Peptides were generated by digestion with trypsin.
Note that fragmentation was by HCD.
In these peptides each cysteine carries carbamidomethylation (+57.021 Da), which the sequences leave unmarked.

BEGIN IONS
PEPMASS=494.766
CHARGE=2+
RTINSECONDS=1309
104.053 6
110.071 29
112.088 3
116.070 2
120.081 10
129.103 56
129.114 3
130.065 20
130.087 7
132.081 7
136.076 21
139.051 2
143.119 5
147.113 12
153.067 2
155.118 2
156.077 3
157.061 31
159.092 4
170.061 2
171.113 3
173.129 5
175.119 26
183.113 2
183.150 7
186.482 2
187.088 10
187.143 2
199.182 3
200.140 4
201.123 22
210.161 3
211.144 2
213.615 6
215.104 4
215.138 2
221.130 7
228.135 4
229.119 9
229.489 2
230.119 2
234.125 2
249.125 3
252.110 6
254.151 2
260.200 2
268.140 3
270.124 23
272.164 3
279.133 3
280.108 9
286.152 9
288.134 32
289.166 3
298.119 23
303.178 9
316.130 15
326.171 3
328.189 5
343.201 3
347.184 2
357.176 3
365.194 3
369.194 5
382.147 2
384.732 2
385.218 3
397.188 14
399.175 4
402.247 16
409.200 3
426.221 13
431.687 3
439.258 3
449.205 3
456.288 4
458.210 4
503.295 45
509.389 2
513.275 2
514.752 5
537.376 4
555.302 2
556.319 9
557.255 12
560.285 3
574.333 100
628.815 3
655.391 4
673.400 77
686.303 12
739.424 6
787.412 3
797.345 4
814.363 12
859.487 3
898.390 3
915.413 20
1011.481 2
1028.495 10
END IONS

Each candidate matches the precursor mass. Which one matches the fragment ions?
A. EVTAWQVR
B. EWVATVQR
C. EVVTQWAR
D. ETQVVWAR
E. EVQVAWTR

Option: B; peptide: EWVATVQR. b and y ions matched: 4 for A, 8 for B, 5 for C, 2 for D and 4 for E.

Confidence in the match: 0.99
Identified fragments: imm(R-NH3) at 112.088; imm(R) at 129.114; int VA-CO at 143.119; imm(W) at 159.092; int VA at 171.113; int TV-CO at 173.129; y1 at 175.119; int TV-H2O at 183.113; int VQ-CO at 200.140; int TV at 201.123; int VQ at 228.135; int VAT-H2O at 254.151; int VAT at 272.164; y2-NH3 at 286.152; a2 at 288.134; b2-H2O at 298.119; y2 at 303.178; b2 at 316.130; y3-NH3 at 385.218; b3-H2O at 397.188; y3 at 402.247; y4 at 503.295; y5-H2O at 556.319; y5 at 574.333; y6-H2O at 655.391; y6 at 673.400; y7 at 859.487
Likely interfering peptide: KVDILTQEMHNR/3 at m/z 495.26, with b3 at 343.201; y3 at 426.221; y5 at 686.303; y6 at 814.363; y7 at 915.413; y8 at 1028.495